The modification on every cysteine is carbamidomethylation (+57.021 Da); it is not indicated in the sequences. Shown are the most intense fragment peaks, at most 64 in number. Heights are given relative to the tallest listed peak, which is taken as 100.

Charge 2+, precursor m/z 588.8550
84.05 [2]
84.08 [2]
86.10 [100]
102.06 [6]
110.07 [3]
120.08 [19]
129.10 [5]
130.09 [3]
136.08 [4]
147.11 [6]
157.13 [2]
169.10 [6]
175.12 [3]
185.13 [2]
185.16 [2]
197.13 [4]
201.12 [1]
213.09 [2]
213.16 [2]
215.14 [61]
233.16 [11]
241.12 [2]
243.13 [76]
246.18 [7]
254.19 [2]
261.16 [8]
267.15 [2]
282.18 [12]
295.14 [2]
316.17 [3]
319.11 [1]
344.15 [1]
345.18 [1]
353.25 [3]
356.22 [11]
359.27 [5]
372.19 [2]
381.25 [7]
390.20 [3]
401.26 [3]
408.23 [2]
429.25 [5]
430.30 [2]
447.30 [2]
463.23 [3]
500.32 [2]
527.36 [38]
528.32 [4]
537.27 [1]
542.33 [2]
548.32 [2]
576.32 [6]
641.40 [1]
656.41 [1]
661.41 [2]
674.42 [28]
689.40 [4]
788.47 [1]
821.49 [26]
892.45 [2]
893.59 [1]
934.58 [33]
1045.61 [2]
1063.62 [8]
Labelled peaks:
147.11,y_1 +K
246.18,y_2 +V
359.27,y_3 +I
430.30,y_4 +A
527.36,y_5 +P
674.42,y_6 +F
821.49,y_7 +F
934.58,y_8 +L
1063.62,y_9 +E
243.13,b_2 +IE
356.22,b_3 +L
129.10,y_1-H2O
130.09,y_1-NH3
1045.61,y_9-H2O
215.14,a_2
157.13,int. AI-CO
169.10,int. PA
185.13,int. AI
185.16,int. IV-CO
213.16,int. IV
233.16,int. LF-CO
261.16,int. LF
267.15,int. FF-CO
282.18,int. PAI
295.14,int. FF
316.17,int. FPA
372.19,int. ELF-H2O
381.25,int. PAIV
390.20,int. ELF
408.23,int. LFF
429.25,int. FPAI
463.23,int. FFPA
537.27,int. ELFF
84.05,immonium E-H2O
84.08,immonium K-NH3
86.10,immonium L/I
102.06,immonium E
120.08,immonium F
Putative peptide: IELFFPAIVK (confidence 99%)
Modified residues: none
Chemical formula: C60H93N11O13
Precursor mass error: +0.0 ppm
Bond coverage: 9 of 9
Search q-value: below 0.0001
Neutral mass: 1175.695 Da
Residues the ladder does not order: none

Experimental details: The biological source of the sample is Cupriavidus necator H16. The study asks how the chemolithoautotroph Cupriavidus necator H16 allocates its proteome across growth conditions. Cells were grown in chemostats limited by fructose, formate, succinate or ammonium, with the dilution (growth) rate raised stepwise from 0.05 to 0.25 per hour. Steady-state proteomes were quantified label-free and used to constrain a resource balance analysis model. Sample conditions: strain: H16 (DSM 428); genome: GCA_000009285.2; material: whole cells; setting: chemostat steady state; medium: minimal medium, ammonium limitation (fructose carbon source); dilution rate: 0.25 per hour. Peptides were produced with trypsin as the protease. Precursors were fragmented using HCD; instrument: Q Exactive HF.